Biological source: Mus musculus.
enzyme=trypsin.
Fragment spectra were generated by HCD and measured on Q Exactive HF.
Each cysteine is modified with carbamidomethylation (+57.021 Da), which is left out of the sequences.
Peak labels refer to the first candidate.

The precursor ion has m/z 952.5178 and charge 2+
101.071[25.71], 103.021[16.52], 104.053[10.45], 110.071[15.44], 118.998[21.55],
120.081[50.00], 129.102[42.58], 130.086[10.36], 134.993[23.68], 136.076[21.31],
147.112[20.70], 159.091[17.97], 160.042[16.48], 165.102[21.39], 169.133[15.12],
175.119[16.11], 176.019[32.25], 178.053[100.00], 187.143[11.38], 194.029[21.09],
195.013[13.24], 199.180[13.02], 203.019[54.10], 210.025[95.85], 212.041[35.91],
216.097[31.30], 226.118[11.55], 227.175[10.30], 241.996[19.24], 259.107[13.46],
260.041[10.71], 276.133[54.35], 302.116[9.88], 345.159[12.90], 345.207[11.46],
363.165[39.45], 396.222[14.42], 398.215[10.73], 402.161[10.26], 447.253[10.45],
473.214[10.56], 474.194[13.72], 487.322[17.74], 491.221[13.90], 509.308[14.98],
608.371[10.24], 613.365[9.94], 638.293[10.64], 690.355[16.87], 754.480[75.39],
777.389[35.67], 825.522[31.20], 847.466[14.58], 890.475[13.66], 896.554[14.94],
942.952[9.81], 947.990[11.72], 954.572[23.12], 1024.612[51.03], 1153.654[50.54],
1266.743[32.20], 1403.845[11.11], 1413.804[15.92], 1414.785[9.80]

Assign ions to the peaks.
147.11	y1 +K
487.32	y4 +QLV
754.48	y7 +PAV
825.52	y8 +A
896.55	y9 +A
1024.61	y11 +AG
1153.65	y12 +E
1266.74	y13 +L
1413.80	y14 +F
276.13	b2 +FQ
363.17	b3 +S
491.22	b4 +Q
638.29	b5 +F
129.10	y1-H2O
130.09	y1-NH3
259.11	b2-NH3
473.21	b4-H2O
474.19	b4-NH3
396.22	int PAVQ
509.31	int PAVQL
608.37	int PAVQLV
101.07	Imm-Q
120.08	Imm-F

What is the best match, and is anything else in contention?
#1 FQSQFLEAGAAPAVQLVK	99%

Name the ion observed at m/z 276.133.
The annotation at m/z 276.133 is b2, which stands for the first 2 residues (FQ), charge 1+.